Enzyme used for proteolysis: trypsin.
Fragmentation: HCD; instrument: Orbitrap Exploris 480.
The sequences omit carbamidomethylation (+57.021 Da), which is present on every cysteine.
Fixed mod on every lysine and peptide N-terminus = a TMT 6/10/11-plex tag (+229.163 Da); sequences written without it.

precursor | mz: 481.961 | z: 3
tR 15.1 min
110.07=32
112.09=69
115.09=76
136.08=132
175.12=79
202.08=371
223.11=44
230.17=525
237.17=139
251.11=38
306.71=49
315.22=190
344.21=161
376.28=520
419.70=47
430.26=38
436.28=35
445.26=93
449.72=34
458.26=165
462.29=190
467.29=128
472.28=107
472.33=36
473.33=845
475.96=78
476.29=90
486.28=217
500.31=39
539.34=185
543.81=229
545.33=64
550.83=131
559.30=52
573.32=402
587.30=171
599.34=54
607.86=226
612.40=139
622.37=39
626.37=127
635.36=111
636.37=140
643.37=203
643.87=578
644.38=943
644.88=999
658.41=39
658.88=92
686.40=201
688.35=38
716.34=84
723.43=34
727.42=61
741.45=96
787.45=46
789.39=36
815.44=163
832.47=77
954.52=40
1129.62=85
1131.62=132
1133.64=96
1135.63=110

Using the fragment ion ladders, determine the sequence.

The precursor sits at m/z 481.961 with charge 3+, so the neutral mass is 1442.861 Da.

Stepping through the b ions from the N-terminus, beginning from a proton (1.007):
b1 344.21: +343.20 = N with the terminal +229.16
b2 445.26: +101.05 = T
b3 573.32: +128.06 = Q
b4 686.40: +113.08 = L/I
b5 815.44: +129.04 = E
Gap from the last b ion to MH+ - H2O: 610.42 = a gap, not read here

Together the steps give NTQLE<gap 610.42>, with each open stretch written as its mass. Mass does not tell L from I, so L stands for either.

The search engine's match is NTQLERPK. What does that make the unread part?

610.42: RPK[+229.1629], 610.412 by calculation
Calculated mass 1442.861 Da; observed 1442.861 Da.

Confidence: firm
Assignments: 473.33: y2, 230.17: intact tag, 376.28: y1, 573.32: b3, 486.28: b6²⁺, 686.40: b4, 315.22: y3²⁺, 815.44: b5, 344.21: b1, 612.40: y3-NH3, 237.17: y2²⁺, 550.83: y7²⁺, 741.45: y4-NH3, 445.26: b2, 476.29: precursor-NH3³⁺, 475.96: precursor-H2O³⁺, 112.09: immonium R-NH3, 545.33: a3, 306.71: y3-NH3²⁺, 954.52: b6-NH3, 658.41: a4, 500.31: y6²⁺, 436.28: y5²⁺